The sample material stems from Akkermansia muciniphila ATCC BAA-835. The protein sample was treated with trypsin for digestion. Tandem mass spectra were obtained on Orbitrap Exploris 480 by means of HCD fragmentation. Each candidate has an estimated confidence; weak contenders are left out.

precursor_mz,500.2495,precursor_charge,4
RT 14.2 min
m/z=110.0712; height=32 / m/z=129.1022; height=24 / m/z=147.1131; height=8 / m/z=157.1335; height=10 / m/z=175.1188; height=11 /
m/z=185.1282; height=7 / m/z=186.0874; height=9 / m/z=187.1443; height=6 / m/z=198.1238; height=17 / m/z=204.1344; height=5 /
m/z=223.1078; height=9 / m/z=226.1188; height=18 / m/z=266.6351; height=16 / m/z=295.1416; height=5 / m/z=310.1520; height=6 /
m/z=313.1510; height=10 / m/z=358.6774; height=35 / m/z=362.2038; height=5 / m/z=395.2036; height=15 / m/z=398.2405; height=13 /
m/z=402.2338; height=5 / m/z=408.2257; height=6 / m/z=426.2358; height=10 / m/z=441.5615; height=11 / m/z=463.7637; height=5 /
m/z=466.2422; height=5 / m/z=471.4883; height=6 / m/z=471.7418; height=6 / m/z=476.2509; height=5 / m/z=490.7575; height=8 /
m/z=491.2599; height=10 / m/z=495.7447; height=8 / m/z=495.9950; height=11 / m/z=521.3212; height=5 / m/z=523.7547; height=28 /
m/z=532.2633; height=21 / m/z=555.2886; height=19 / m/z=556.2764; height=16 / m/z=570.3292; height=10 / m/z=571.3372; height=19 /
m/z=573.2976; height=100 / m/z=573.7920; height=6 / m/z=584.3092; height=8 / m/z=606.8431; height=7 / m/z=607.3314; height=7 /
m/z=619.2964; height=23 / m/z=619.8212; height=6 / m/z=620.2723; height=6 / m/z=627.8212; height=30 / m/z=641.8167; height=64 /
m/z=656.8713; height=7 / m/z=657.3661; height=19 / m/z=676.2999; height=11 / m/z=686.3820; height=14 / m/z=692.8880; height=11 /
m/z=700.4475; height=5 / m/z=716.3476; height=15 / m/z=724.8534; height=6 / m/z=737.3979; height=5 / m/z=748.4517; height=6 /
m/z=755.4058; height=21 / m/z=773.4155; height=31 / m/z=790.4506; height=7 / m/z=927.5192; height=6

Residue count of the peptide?
17 residues.

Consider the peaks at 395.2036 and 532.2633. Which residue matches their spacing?
The observed gap, 137.0597, agrees with the residue mass of histidine (H), 137.0589.

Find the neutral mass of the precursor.
1996.969 Da, i.e. (m/z − 1.00728) × 4.

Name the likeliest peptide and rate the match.
DRAGFEVRDVHPSHYGR [confident]

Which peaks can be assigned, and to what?
b(11)++ = 641.8167, y(6)++ = 358.6774, immonium H = 110.0712, b(9)++ = 523.7547, y(5) = 619.2964, y(4) = 532.2633, y(4)++ = 266.6351, y(6) = 716.3476, y(3) = 395.2036, y(11)+++ = 441.5615, y(1) = 175.1188, precursor-NH3++++ = 495.9950, b(6) = 676.2999, precursor-H2O++++ = 495.7447, y(5)++ = 310.1520, b(13)-H2O++ = 724.8534, y(16)++++ = 471.4883, y(16)++++ M+1 = 471.7418, b(8)++ = 466.2422